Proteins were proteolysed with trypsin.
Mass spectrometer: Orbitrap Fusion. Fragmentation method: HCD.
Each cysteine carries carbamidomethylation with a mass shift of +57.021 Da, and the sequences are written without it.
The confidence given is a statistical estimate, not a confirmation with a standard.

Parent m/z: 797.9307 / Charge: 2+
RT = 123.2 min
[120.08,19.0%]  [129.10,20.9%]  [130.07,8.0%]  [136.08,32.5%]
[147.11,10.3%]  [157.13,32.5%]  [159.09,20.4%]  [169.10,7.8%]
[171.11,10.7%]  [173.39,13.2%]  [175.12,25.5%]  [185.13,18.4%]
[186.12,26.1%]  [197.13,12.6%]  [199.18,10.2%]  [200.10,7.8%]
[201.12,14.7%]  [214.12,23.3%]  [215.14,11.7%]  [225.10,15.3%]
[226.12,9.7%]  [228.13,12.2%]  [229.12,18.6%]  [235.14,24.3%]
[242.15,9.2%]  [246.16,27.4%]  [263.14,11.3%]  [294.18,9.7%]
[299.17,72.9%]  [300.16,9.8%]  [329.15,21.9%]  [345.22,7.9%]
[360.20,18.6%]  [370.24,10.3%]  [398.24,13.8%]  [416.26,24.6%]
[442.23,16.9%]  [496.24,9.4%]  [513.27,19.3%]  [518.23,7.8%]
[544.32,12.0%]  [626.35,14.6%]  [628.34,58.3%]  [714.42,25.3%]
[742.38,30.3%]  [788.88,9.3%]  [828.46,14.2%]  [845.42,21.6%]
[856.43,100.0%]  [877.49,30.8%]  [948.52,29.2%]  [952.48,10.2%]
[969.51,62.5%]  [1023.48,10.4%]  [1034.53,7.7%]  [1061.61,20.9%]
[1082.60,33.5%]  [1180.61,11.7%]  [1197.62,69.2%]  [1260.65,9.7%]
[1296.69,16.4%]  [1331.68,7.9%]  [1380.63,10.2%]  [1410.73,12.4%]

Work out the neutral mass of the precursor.
Computed: 1593.847 Da. Method: (m/z − 1.00728) × 2.

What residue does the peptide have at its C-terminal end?
Arginine, symbol R.

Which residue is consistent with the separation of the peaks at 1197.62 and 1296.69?
The gap comes to 99.07. The residue that fits is valine (V), residue mass 99.07.

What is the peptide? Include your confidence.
{"QLGVEVPEAQQLQR": 0.98}

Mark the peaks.
175.12: y1+, 242.15: b2+, 299.17: b3+, 329.15: internal EAQ, 370.24: a4+, 398.24: b4+, 416.26: y3+, 544.32: y4+, 626.35: b6+, 952.48: y8-NH3+, 969.51: y8+, 1197.62: y10+, 1296.69: y11+